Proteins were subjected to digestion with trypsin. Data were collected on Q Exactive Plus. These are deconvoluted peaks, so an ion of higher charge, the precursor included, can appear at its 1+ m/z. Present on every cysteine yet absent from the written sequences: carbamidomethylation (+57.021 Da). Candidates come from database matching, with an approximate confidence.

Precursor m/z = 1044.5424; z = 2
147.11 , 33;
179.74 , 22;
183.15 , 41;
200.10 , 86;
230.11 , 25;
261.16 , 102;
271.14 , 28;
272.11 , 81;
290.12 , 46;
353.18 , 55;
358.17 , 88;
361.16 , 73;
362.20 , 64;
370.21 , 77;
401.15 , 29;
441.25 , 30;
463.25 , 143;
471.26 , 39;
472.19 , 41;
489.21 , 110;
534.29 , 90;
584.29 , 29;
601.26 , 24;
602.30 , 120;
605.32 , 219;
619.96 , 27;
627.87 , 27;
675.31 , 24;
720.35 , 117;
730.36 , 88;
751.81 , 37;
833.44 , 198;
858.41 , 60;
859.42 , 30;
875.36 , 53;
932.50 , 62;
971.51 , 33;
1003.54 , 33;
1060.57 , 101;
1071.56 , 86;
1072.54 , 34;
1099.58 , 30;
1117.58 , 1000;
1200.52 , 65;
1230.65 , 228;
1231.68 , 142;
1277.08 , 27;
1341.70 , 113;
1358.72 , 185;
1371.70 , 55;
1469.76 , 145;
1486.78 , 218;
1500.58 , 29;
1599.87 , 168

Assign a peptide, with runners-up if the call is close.
  MSAAQLQQIGGAVLDAATTNK 0.99

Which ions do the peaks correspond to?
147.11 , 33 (y1);
179.74 , 22 (none);
183.15 , 41 (none);
200.10 , 86 (internal-AQ);
230.11 , 25 (internal-SAA);
261.16 , 102 (y2);
271.14 , 28 (internal-AAQ);
272.11 , 81 (b3-H2O);
290.12 , 46 (b3);
353.18 , 55 (none);
358.17 , 88 (internal-SAAQ);
361.16 , 73 (b4);
362.20 , 64 (y3);
370.21 , 77 (internal-QLQ);
401.15 , 29 (none);
441.25 , 30 (internal-AQLQ);
463.25 , 143 (y4);
471.26 , 39 (none);
472.19 , 41 (b5-NH3);
489.21 , 110 (b5);
534.29 , 90 (y5);
584.29 , 29 (b6-H2O);
601.26 , 24 (none);
602.30 , 120 (b6);
605.32 , 219 (y6);
619.96 , 27 (none);
627.87 , 27 (none);
675.31 , 24 (none);
720.35 , 117 (y7);
730.36 , 88 (b7);
751.81 , 37 (none);
833.44 , 198 (y8);
858.41 , 60 (b8);
859.42 , 30 (none);
875.36 , 53 (none);
932.50 , 62 (y9);
971.51 , 33 (b9);
1003.54 , 33 (y10);
1060.57 , 101 (y11);
1071.56 , 86 (none);
1072.54 , 34 (none);
1099.58 , 30 (y12-H2O);
1117.58 , 1000 (y12);
1200.52 , 65 (none);
1230.65 , 228 (y13);
1231.68 , 142 (none);
1277.08 , 27 (none);
1341.70 , 113 (y14-NH3);
1358.72 , 185 (y14);
1371.70 , 55 (none);
1469.76 , 145 (y15-NH3);
1486.78 , 218 (y15);
1500.58 , 29 (none);
1599.87 , 168 (y16)